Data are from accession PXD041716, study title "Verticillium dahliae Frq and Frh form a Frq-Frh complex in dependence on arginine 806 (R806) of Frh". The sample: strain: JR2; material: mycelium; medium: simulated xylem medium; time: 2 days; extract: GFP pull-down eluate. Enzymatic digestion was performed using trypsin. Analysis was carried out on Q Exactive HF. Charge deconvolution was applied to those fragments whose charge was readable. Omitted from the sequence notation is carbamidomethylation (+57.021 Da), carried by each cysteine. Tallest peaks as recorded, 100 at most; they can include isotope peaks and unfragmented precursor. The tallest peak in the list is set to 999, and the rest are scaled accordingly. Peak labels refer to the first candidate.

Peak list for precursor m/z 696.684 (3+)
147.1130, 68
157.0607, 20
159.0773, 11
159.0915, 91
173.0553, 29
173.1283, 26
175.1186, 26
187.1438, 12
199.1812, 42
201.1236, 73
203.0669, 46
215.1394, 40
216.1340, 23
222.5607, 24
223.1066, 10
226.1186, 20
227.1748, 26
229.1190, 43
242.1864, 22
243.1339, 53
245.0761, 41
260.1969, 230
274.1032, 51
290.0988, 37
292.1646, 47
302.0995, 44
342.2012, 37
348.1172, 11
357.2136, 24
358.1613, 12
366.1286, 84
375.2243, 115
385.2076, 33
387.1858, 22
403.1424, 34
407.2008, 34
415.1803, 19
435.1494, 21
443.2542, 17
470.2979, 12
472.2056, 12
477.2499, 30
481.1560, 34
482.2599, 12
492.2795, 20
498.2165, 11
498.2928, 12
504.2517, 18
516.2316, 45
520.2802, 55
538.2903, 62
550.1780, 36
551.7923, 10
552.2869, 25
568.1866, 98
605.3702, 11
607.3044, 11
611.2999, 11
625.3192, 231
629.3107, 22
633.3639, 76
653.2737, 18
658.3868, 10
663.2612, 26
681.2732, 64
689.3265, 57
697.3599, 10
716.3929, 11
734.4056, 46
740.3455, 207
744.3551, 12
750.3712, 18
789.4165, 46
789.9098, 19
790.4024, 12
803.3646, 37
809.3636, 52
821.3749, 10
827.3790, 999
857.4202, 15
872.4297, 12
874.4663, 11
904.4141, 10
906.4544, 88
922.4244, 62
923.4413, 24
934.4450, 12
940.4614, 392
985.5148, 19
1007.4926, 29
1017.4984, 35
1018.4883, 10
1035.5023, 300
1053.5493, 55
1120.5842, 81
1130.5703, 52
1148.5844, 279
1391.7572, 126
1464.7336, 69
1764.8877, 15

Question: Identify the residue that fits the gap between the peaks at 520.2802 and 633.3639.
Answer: The observed gap, 113.0837, agrees with the residue mass of leucine or isoleucine (L/I), 113.0841.

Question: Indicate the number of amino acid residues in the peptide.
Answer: 18 residues in total.

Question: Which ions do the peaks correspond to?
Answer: 147.1130: y1 +K, 260.1969: y2 +L, 375.2243: y3 +D, 538.2903: y4 +Y, 625.3192: y5 +S, 740.3455: y6 +D, 827.3790: y7 +S, 940.4614: y8 +I, 1053.5493: y9 +L, 292.1646: b2 +YK, 520.2802: b4 +DI, 633.3639: b5 +L, 734.4056: b6 +T, 906.4544: b8 +GD, 1035.5023: b9 +E, 1148.5844: b10 +L, 857.4202: b15^2, 242.1864: y2-H2O, 357.2136: y3-H2O, 607.3044: y5-H2O, 809.3636: y7-H2O, 923.4413: y8-NH3, 716.3929: b6-H2O, 1017.4984: b9-H2O, 1130.5703: b10-H2O, 492.2795: a4, 605.3702: a5, 1120.5842: a10, 159.0773: int(TG), 173.0553: int(GD), 173.1283: int(IS-CO), 187.1438: int(LT-CO), 199.1812: int(IL-CO), 201.1236: int(IS), 203.0669: int(SD), 215.1394: int(LT), 227.1748: int(IL), 229.1190: int(DI), 243.1339: int(EL), 245.0761: int(DE), 274.1032: int(TGD), 290.0988: int(SDS), 302.0995: int(GDE), 342.2012: int(DIL), 348.1172: int(DSY-H2O), 358.1613: int(DEL), 366.1286: int(DSY), 387.1858: int(LTGD), 415.1803: int(GDEL), 470.2979: int(KDIL), 481.1560: int(DSYD)

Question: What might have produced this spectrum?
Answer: YKDILTGDELISDSYDLK (99%)